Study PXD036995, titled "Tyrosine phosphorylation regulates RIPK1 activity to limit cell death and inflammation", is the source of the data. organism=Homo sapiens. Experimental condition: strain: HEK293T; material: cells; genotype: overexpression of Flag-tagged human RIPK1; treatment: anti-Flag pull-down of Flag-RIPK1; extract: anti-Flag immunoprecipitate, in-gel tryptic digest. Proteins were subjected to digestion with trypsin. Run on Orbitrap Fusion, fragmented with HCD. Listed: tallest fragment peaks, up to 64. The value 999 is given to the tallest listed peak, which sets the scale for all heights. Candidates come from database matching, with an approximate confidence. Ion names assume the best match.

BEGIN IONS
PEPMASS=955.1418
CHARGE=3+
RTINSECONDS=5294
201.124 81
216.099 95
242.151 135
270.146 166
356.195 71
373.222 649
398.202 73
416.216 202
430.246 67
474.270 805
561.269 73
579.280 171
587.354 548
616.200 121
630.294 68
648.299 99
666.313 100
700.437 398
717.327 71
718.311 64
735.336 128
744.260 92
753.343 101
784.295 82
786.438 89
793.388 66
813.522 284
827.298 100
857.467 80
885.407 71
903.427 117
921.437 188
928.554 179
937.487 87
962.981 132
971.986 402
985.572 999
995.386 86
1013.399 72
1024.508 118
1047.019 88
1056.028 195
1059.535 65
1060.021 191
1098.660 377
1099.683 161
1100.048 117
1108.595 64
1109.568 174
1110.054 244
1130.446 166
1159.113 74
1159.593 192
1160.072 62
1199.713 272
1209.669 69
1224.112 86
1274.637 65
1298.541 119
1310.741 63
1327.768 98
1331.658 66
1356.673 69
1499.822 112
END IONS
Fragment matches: 373.222 -> y3 +PTR; 474.270 -> y4 +T; 587.354 -> y5 +L; 700.437 -> y6 +L; 813.522 -> y7 +L; 928.554 -> y8 +D; 985.572 -> y9 +G; 1098.660 -> y10 +L; 1199.713 -> y11 +T; 1327.768 -> y12 +Q; 1499.822 -> y14 +GD; 971.986 -> y18²⁺; 1056.028 -> y20²⁺ +PA; 416.216 -> b4; 579.280 -> b5 +Y; 666.313 -> b6 +S; 753.343 -> b7 +S; 921.437 -> b9 +PA; 356.195 -> y3-NH3; 1310.741 -> y12-NH3; 962.981 -> y18-H2O²⁺; 1047.019 -> y20-H2O²⁺; 270.146 -> b3-H2O; 398.202 -> b4-H2O; 561.269 -> b5-H2O; 648.299 -> b6-H2O; 735.336 -> b7-H2O; 903.427 -> b9-H2O; 201.124 -> internal SL; 242.151 -> internal LQ
Peptide matches:
* SSLQYSSPAPDGC(pam)GDQTLGDLLLTPTR: more likely than not, 70%
* none of these: less likely, 30%